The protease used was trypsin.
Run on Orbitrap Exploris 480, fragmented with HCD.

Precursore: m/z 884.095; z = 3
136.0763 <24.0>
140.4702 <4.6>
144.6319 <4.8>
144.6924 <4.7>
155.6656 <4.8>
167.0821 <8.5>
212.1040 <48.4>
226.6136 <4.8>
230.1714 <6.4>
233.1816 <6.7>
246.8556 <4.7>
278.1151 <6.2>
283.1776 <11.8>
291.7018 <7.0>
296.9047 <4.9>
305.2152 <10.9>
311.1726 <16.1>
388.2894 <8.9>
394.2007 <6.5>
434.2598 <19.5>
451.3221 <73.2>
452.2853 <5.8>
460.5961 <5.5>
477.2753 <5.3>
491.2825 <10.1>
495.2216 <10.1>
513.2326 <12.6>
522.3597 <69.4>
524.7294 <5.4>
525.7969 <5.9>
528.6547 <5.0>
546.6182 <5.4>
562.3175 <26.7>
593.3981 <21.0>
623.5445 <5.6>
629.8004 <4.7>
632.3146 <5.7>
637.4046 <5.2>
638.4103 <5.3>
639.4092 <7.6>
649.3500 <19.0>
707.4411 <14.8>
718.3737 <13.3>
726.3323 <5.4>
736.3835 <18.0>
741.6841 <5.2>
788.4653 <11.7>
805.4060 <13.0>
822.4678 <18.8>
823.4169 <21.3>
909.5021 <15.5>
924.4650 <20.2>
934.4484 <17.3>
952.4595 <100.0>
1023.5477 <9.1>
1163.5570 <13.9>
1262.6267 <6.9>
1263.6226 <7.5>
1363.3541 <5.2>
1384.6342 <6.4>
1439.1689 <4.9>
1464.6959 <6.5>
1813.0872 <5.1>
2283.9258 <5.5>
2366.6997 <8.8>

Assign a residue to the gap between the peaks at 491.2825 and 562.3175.
A difference of 71.0350 is observed; it matches alanine (A), residue mass 71.0371.

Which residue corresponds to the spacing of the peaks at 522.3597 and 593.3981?
The separation is 71.0384, consistent with alanine (A) at residue mass 71.0371.

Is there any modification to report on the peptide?
Yes. Modification list: a TMTpro tag on the N-terminus and a TMTpro tag on K20.

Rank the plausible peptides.
[+304.2071]-EGASSSEPNVSDYNSDNAAK[+304.2071]
Estimated confidence: fairly high, 90%
Other possibilities: n/a

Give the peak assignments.
- 451.3221: y1
- 522.3597: y2
- 593.3981: y3
- 707.4411: y4
- 822.4678: y5
- 909.5021: y6
- 1023.5477: y7
- 434.2598: b1
- 491.2825: b2
- 562.3175: b3
- 649.3500: b4
- 736.3835: b5
- 823.4169: b6
- 952.4595: b7
- 1163.5570: b9
- 1262.6267: b10
- 1464.6959: b12
- 718.3737: b5-H2O
- 805.4060: b6-H2O
- 934.4484: b7-H2O
- 924.4650: a7
- 212.1040: PN internal
- 278.1151: YN internal
- 311.1726: PNV internal
- 513.2326: PNVSD internal
- 136.0763: immonium Y
- 305.2152: cleaved tag
- 1263.6226: b10 isotope

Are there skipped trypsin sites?
It has none.

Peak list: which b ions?
b1, b2, b3, b4, b5, b6, b7, b9, b10 and b12.

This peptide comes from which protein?
Diacylglycerol kinase gamma (Dgkg, Q91WG7), residues 93 to 112.

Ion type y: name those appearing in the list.
y1, y2, y3, y4, y5, y6 and y7.